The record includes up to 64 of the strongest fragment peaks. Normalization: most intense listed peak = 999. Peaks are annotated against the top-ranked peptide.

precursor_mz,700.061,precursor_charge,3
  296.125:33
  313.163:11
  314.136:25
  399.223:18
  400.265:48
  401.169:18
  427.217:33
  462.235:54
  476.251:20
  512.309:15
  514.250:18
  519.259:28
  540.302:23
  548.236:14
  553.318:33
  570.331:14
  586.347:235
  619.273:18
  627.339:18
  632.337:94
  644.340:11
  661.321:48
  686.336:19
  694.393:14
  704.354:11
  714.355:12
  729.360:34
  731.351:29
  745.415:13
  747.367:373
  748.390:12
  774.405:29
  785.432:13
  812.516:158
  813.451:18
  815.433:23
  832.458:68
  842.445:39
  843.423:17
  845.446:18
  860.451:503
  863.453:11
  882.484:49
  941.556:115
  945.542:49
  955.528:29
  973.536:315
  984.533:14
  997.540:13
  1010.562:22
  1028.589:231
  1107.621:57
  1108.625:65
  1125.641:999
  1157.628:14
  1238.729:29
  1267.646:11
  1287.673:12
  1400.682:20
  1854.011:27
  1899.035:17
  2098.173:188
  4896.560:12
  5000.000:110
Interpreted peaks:
ion	m/z
y3 +RPK	400.265
y4 +W	586.347
y6 +IL	812.516
y7 +E	941.556
y8 +S	1028.589
y9 +P	1125.641
y10 +I	1238.729
y16	1899.035
b4	462.235
b5 +G	519.259
b6 +L	632.337
b7 +D	747.367
b8 +L	860.451
b9 +I	973.536
b11 +PS	1157.628
y9-H2O	1107.621
y9-NH3	1108.625
b7-H2O	729.360
b8-H2O	842.445
b8-NH3	843.423
b9-H2O	955.528
a8	832.458
a9	945.542
p-NH3^3+	694.393
p	2098.173
PSE-H2O internal	296.125
PSE internal	314.136
GLDL internal	399.223
DGLD internal	401.169
IPSE internal	427.217
PSEIL internal	540.302
Candidate: KAFDGLDLIPSEILWRPK, probability 99%
Modifications: none; Molecular formula: C99H156N24O26; Backbone bonds with an ion: 12 of 17; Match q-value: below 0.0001; Observed mass: 2097.161 Da

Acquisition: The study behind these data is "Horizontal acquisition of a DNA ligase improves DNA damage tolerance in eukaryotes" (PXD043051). The sample comes from Adineta vaga. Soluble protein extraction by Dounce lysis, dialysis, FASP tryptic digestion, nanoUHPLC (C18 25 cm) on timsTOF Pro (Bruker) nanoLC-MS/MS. Experimental condition: material: whole animal soluble protein extract. Cleavage enzyme: trypsin. Source instrument: timsTOF Pro.